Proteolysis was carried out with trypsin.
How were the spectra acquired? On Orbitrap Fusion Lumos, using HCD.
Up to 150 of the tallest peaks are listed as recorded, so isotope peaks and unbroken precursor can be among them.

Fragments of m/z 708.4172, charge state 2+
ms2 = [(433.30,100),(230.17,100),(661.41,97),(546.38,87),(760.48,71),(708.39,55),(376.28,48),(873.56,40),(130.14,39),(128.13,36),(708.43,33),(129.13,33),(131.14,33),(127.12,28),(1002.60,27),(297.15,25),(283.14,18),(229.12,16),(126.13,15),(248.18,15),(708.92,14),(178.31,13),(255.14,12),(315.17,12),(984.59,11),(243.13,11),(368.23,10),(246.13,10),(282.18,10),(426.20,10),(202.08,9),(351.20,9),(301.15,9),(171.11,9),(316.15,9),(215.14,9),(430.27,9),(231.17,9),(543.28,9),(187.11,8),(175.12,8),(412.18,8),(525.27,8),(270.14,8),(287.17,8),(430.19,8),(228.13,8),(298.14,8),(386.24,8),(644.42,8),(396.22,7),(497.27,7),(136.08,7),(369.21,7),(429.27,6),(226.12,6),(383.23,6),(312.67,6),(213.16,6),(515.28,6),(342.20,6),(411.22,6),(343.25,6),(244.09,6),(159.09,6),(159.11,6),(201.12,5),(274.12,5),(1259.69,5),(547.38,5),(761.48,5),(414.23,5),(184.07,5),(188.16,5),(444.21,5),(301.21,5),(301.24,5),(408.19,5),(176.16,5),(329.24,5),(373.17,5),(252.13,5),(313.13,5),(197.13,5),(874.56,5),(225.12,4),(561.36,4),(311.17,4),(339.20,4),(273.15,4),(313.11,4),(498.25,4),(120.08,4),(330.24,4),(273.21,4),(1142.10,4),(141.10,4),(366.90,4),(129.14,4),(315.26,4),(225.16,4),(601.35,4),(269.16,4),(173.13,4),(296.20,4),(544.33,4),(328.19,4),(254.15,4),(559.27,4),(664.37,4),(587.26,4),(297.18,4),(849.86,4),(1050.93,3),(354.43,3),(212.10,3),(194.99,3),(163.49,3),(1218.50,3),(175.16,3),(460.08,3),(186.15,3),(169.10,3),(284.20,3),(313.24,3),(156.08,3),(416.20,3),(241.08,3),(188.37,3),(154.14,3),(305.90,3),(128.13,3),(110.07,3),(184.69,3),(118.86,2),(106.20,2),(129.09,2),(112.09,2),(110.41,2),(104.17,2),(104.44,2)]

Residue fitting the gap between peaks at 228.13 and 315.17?
The distance between the peaks is 87.04, which fits the residue mass of serine (S), 87.03.

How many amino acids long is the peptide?
A total of 12 residues.

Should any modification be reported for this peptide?
Yes, this peptide carries a TMT 6/10/11-plex tag on K12.

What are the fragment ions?
376.28 is y1 +K[+229.1629], 433.30 is y2 +G, 546.38 is y3 +I, 661.41 is y4 +D, 760.48 is y5 +V, 873.56 is y6 +L, 1002.60 is y7 +E, 171.11 is b2 +LG, 228.13 is b3 +G, 315.17 is b4 +S, 414.23 is b5 +V, 543.28 is b6 +E, 984.59 is y7-18, 297.15 is b4-18, 396.22 is b5-18, 525.27 is b6-18, 287.17 is a4, 386.24 is a5, 515.28 is a6, 159.11 is int SV-28, 169.10 is int SV-18, 184.07 is int GGS-18, 187.11 is int SV, 201.12 is int VE-28, 202.08 is int GGS, 213.16 is int LV, 215.14 is int EL-28, 225.12 is int EL-18, 229.12 is int VE, 243.13 is int EL, 298.14 is int SVE-18, 301.15 is int GGSV, 316.15 is int SVE, 328.19 is int LVD, 342.20 is int VEL, 373.17 is int GSVE, 230.17 is intact tag, 126.13 is reporter ion, 127.12 is reporter ion, 128.13 is reporter ion, 128.13 is reporter ion, 129.13 is reporter ion, 129.14 is reporter ion, 130.14 is reporter ion, 131.14 is reporter ion, 231.17 is intact tag isotope, 547.38 is y3 isotope, 761.48 is y5 isotope, 874.56 is y6 isotope

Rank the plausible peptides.
LGGSVELVDIGK[+229.1629] [confident, 99%]

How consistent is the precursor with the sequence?
The m/z should be 708.4190 in theory, so the error is -2.5 ppm.